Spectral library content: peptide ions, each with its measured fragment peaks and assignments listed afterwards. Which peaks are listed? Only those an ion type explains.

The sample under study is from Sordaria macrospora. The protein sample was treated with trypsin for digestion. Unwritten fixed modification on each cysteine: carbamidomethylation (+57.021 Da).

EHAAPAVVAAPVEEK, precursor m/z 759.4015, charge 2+
<peaks>
productMz:110.071 abundance:37 label:immonium H
productMz:129.102 abundance:25 label:y1-H2O
productMz:147.113 abundance:34 label:y1
productMz:169.097 abundance:25 label:internal AP
productMz:197.128 abundance:46 label:internal PV
productMz:249.098 abundance:222 label:b2-H2O
productMz:258.145 abundance:30 label:y2-H2O
productMz:267.108 abundance:401 label:b2
productMz:268.166 abundance:40 label:internal PAV
productMz:276.154 abundance:38 label:y2
productMz:320.135 abundance:314 label:b3-H2O
productMz:326.170 abundance:25 label:internal PVE
productMz:338.145 abundance:512 label:b3
productMz:367.233 abundance:21 label:internal PAVV
productMz:381.188 abundance:37 label:a4
productMz:387.187 abundance:40 label:y3-H2O
productMz:391.171 abundance:196 label:b4-H2O
productMz:405.196 abundance:43 label:y3
productMz:409.182 abundance:291 label:b4
productMz:438.270 abundance:48 label:internal PAVVA
productMz:455.212 abundance:39 label:internal PVEE
productMz:509.309 abundance:85 label:internal PAVVAA
productMz:559.261 abundance:38 label:b6-H2O
productMz:577.274 abundance:16 label:b6
productMz:601.319 abundance:451 label:y5
productMz:658.325 abundance:15 label:b7-H2O
productMz:672.355 abundance:144 label:y6
productMz:676.337 abundance:58 label:b7
productMz:743.394 abundance:148 label:y7
productMz:775.404 abundance:28 label:b8
productMz:828.433 abundance:15 label:b9-H2O
productMz:842.464 abundance:135 label:y8
productMz:846.438 abundance:31 label:b9
productMz:917.496 abundance:61 label:b10
productMz:941.520 abundance:68 label:y9
productMz:1012.565 abundance:51 label:y10
productMz:1109.620 abundance:999 label:y11
productMz:1180.659 abundance:241 label:y12
productMz:1251.691 abundance:224 label:y13
</peaks>
Confidence in the match: near certain, 99%